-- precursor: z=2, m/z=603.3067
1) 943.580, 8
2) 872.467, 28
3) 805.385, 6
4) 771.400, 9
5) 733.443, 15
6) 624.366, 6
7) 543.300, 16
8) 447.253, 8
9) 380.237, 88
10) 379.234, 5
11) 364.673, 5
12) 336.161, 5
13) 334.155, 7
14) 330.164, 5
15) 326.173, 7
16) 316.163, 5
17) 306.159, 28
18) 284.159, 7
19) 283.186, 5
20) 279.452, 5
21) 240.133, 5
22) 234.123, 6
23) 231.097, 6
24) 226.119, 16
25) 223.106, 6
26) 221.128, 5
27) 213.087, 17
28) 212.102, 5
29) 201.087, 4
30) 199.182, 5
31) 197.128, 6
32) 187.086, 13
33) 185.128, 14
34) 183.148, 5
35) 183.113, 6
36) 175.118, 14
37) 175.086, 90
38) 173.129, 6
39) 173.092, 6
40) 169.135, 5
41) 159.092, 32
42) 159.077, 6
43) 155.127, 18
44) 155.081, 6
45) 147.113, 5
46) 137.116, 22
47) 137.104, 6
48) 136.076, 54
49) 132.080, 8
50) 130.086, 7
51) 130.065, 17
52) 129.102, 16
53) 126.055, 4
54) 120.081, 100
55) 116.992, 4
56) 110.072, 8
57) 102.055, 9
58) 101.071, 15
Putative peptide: FWTEVYPGAK[+8.0142] (prob. 99%)
Theoretical neutral mass: 1204.6008 Da; Error: -1.6 ppm; Bonds covered: 5 of 9; Source protein: Ribosome biogenesis protein BMS1 homolog (BMS1, Q14692); Location: 206-215; Protein's organism: Homo sapiens
Annotation: 120.081 immonium F; 380.237 y4; 136.076 immonium Y; 159.092 immonium W; 872.467 y8; 306.159 a2; 137.116 y1-H2O; 155.127 y1; 213.087 int. TE-H2O; 543.300 y5; 226.119 int. PGA; 102.055 immonium E; 334.155 b2; 155.081 int. PG; 231.097 int. TE; 283.186 y3; 330.164 int. TEV

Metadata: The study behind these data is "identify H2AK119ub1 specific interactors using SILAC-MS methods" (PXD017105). Origin (species): Homo sapiens. Sample conditions: strain: HEK293T; material: nuclear extract pull-down; extract: mononucleosome pull-down, in-gel digest; bait: H2AK119ub1 mononucleosome and unmodified H2A mononucleosome mixed. Protein digestion was performed with trypsin. Measured on Q Exactive (HCD).